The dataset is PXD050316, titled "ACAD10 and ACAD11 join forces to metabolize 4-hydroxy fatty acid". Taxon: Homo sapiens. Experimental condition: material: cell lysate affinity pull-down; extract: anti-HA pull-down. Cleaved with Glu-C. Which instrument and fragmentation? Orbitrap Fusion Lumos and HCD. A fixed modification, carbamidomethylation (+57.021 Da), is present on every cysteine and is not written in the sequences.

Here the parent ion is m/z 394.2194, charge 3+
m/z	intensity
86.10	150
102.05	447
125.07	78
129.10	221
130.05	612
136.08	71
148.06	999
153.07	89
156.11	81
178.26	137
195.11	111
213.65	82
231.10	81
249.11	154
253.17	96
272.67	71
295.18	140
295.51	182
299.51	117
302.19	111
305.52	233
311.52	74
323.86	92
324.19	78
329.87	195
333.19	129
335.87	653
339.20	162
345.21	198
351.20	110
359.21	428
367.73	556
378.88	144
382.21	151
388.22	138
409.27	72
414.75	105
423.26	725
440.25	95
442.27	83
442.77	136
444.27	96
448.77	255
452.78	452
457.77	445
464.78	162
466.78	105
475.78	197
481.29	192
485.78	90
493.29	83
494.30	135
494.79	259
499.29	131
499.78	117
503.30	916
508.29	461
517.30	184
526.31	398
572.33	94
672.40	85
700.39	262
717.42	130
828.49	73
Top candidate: IRRYQKSTE
P(correct): 0.99
Modified residues: none
Calculated mass: 1179.6360 Da
Bonds covered: 6 of 8
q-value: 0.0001
Measured neutral mass: 1179.636 Da
Residues whose order the peaks leave open: I1-R3
Labelled peaks: 148.06 y1 +E, 249.11 y2 +T, 213.65 b3²⁺ +IRR, 295.18 b4²⁺ +Y, 717.42 b5 +Q, 359.21 b5²⁺, 423.26 b6²⁺ +K, 466.78 b7²⁺ +S, 517.30 b8²⁺ +T, 130.05 y1-H2O, 231.10 y2-H2O, 253.17 b2-NH3, 409.27 b3-NH3, 572.33 b4-NH3, 700.39 b5-NH3, 828.49 b6-NH3, 414.75 b6-NH3²⁺, 457.77 b7-H2O²⁺, 508.29 b8-H2O²⁺, 388.22 precursor-H2O³⁺, 86.10 Imm-L/I, 102.05 Imm-E, 136.08 Imm-Y